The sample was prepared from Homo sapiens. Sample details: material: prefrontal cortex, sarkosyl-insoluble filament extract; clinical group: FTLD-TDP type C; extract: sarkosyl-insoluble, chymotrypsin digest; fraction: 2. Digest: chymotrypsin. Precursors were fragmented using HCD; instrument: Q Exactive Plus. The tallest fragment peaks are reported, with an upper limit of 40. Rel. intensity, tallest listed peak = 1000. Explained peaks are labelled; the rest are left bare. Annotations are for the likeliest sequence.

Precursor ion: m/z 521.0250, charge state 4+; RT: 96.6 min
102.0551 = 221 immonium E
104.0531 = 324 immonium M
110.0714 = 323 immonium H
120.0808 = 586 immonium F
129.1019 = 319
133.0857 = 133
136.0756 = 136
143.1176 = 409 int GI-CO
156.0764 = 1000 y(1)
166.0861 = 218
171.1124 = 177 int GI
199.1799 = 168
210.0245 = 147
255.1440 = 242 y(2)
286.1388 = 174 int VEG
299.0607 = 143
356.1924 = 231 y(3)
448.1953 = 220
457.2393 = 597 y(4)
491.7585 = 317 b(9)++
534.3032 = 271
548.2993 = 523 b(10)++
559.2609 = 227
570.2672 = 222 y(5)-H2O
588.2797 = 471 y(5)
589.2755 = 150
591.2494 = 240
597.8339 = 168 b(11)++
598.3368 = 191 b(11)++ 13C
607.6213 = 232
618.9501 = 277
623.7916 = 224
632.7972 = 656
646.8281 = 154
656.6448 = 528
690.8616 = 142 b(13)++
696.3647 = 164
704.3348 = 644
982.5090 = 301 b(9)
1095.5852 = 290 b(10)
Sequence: AKVIHDNFGIVEGLMTTVH
Conf.: 98%
PTMs: none
Formula: C93H149N25O27S
Calculated mass: 2080.0775 Da
Explained intensity: 57%
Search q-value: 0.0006
From protein: Glyceraldehyde-3-phosphate dehydrogenase (GAPDH, P04406)
Position in protein: 161-179
Species: Homo sapiens
Observed mass: 2080.071 Da
Cleavage: one end was not made by the enzyme